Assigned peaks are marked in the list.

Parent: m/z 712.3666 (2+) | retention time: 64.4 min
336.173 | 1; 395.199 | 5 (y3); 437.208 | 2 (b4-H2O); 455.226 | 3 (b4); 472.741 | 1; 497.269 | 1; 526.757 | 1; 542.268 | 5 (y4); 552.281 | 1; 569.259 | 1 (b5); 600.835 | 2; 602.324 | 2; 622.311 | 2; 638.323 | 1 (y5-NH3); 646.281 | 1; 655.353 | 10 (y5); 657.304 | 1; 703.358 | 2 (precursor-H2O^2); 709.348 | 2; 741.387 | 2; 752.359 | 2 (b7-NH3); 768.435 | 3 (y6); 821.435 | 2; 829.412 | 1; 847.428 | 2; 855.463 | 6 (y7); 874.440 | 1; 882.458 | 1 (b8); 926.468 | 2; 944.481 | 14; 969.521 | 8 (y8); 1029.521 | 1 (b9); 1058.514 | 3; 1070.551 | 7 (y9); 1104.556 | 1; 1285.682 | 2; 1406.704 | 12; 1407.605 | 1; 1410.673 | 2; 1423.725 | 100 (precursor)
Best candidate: (pyro)-QNKTNSILFYGR - confident
Modifications: cyclisation to pyroglutamate on the N-terminus
Formula: C64H98N18O19
Calculated monoisotopic mass: 1422.7256 Da
Intensity explained: 72%
Cleavages seen: 7 of 11
Neutral mass: 1422.719 Da
Order not fixed by the main ion series: Q1-K3, Y10-R12

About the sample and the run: The specimen is from Homo sapiens. Sample conditions: material: esophageal biopsy. Cleavage enzyme: trypsin. For these measurements the instrument was timsTOF Pro 2.